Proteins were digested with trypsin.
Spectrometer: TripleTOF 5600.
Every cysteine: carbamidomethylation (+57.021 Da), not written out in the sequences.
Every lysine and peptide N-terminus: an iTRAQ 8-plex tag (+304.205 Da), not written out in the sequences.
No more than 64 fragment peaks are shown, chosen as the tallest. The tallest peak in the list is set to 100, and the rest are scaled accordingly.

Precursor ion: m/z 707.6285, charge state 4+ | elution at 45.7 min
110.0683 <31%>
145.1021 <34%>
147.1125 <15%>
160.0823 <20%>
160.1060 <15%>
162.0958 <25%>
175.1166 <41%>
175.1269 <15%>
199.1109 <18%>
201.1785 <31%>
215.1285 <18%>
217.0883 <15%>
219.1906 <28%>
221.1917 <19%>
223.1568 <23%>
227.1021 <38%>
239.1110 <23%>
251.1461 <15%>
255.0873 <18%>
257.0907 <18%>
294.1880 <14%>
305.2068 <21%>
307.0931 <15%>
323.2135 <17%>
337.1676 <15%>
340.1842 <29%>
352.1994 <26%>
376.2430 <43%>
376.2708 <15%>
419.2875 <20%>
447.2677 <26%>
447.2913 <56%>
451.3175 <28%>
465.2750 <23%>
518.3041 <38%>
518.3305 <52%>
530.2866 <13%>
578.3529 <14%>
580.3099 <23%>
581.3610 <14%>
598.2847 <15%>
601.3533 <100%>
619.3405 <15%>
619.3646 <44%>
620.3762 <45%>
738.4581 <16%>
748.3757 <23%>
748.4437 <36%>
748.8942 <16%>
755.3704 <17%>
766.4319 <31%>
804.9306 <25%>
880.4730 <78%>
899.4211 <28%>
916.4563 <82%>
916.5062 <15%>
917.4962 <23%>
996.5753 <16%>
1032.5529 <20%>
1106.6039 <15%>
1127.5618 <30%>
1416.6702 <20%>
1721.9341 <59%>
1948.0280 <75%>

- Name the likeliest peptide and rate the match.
  * AAATFNPELITHILDGSPENTRR	99%

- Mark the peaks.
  [(175.1166, "y1"), (916.4563, "y8"), (748.3757, "y13++"), (804.9306, "y14++"), (1721.9341, "y15"), (1948.0280, "y17"), (376.2430, "b1"), (447.2913, "b2"), (518.3305, "b3"), (619.3646, "b4"), (766.4319, "b5"), (880.4730, "b6"), (755.3704, "y6-NH3"), (899.4211, "y8-NH3"), (1127.5618, "y10-NH3"), (601.3533, "b4-H2O"), (748.4437, "b5-H2O"), (419.2875, "a2"), (227.1021, "internal-PE"), (239.1110, "internal-TH"), (251.1461, "internal-HI"), (340.1842, "internal-PEL"), (465.2750, "internal-LITH"), (110.0683, "imm. H")]

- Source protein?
  Peroxisomal acyl-coenzyme A oxidase 1 (Acox1, Q9R0H0), residues 10 to 32; it is shared, with other genes numbering 1.

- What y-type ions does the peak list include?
  y1, y8, y13, y14, y15 and y17.

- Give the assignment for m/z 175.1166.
  m/z 175.1166 corresponds to y1, i.e. the last residue (R), charge 1+.